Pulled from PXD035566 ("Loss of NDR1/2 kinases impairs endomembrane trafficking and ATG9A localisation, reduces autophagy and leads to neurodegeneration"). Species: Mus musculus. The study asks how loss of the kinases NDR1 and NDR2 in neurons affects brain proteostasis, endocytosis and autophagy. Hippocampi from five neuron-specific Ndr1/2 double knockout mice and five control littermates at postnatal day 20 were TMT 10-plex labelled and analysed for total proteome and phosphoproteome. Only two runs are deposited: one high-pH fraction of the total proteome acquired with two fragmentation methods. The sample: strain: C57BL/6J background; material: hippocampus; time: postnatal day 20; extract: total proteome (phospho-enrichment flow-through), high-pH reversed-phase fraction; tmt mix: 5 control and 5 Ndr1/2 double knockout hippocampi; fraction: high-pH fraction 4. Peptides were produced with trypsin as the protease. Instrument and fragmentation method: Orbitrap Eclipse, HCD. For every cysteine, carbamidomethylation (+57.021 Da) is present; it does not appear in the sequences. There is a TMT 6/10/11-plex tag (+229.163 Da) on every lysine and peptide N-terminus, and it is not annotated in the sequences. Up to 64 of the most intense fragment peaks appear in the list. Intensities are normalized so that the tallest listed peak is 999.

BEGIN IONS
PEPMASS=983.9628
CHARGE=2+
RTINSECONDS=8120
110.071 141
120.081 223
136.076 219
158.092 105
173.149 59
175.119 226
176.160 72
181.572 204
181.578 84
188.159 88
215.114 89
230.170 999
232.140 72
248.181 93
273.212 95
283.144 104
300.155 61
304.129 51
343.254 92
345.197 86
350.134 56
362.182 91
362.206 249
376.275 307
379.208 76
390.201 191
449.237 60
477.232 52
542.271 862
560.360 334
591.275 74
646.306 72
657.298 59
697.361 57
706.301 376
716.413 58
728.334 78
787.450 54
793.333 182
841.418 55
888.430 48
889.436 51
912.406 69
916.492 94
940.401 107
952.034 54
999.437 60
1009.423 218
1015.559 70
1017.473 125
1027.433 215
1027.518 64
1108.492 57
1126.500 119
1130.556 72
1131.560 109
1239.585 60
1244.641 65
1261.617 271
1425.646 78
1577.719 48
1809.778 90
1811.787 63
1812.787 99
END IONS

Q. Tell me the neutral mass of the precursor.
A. First m/z − 1.00728, then × 2: 1965.911 Da.

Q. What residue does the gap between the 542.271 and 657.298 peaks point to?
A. Gap of 115.027 observed, consistent with residue mass 115.027 for aspartate (D).

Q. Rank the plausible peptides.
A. CSNDSFSVIADYFGR (99%)

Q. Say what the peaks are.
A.
| m/z | ion |
|---|---|
| 175.119 | y1 |
| 232.140 | y2 |
| 379.208 | y3 |
| 542.271 | y4 |
| 657.298 | y5 |
| 728.334 | y6 |
| 841.418 | y7 |
| 1027.518 | y9 |
| 1261.617 | y11 |
| 1577.719 | y14 |
| 390.201 | b1 |
| 477.232 | b2 |
| 591.275 | b3 |
| 706.301 | b4 |
| 793.333 | b5 |
| 940.401 | b6 |
| 1027.433 | b7 |
| 1126.500 | b8 |
| 1239.585 | b9 |
| 1425.646 | b11 |
| 158.092 | y1-NH3 |
| 215.114 | y2-NH3 |
| 362.182 | y3-NH3 |
| 1009.423 | b7-H2O |
| 1108.492 | b8-H2O |
| 362.206 | a1 |
| 449.237 | a2 |
| 912.406 | a6 |
| 999.437 | a7 |
| 300.155 | internal-IAD |
| 350.134 | internal-DSF |
| 120.081 | F immonium |
| 136.076 | Y immonium |
| 230.170 | tag ion |